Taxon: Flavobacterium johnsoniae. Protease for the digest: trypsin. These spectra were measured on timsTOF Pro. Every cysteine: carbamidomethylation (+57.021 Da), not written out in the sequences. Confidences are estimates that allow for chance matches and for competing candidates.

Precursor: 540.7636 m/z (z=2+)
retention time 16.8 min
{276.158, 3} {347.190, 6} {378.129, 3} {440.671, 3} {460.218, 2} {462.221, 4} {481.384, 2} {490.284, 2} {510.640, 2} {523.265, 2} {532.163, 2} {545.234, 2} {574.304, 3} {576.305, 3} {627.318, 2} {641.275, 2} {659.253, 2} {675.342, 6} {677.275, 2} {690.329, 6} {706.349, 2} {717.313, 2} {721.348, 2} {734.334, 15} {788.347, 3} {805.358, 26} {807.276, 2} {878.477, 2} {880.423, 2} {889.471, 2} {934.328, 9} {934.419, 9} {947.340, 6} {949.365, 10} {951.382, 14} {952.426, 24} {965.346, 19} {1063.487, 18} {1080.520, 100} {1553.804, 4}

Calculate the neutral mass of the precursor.
That works out to 1079.513 Da: (m/z − 1.00728) × 2.

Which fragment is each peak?
276.158 (y2 +EK); 347.190 (y3 +A); 462.221 (y4 +D); 690.329 (y6 +DL); 952.426 (y8 +FD); 734.334 (b6); 805.358 (b7 +A); 934.419 (b8 +E); 717.313 (b6-NH3); 788.347 (b7-NH3); 1080.520 (parent); 378.129 (int(FDD))

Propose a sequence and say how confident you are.
1. KFDDLDAEK [almost certain, 99%]

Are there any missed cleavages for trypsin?
1 (after K1).

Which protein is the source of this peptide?
Nitric oxide reductase, NorZ apoprotein (SAMN05444388_105159, A0A1M5NX69), residues 107 to 115.